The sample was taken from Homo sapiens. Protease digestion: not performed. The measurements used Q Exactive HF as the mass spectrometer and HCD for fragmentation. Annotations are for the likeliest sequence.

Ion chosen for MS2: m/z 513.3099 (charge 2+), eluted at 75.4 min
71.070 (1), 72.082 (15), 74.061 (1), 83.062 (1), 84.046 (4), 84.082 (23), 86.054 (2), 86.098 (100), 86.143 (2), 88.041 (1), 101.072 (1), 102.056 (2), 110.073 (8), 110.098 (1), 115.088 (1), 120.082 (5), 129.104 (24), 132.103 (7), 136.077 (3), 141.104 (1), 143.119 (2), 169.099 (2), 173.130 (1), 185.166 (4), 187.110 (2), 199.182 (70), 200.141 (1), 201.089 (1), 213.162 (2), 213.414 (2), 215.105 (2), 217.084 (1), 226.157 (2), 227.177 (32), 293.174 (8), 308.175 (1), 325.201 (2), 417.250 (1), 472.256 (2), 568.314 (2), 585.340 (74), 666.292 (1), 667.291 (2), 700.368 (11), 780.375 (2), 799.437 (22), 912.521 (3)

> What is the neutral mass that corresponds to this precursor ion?
The m/z less the proton mass (1.00728), all multiplied by 2, is 1024.605 Da.

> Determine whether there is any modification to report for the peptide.
No, nothing to report.

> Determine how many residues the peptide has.
9 residues in total.

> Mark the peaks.
72.082 [immonium V], 84.046 [immonium E-H2O], 86.098 [immonium L/I], 88.041 [immonium D], 102.056 [immonium E], 132.103 [y1+], 141.104 [int PA-CO], 169.099 [int PA], 185.166 [int IV-CO], 187.110 [int VD-CO], 199.182 [a2+], 213.162 [int IV], 215.105 [int VD], 227.177 [b2+], 293.174 [y5++], 325.201 [int PAR], 417.250 [y3+], 568.314 [y5-NH3+], 585.340 [y5+], 700.368 [y6+], 799.437 [y7+], 912.521 [y8+]

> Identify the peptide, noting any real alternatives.
1. IIVDPAREL: confident, 99%

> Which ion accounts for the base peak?
The ion at m/z 86.098 is immonium L/I, corresponding to the immonium ion of leucine or isoleucine.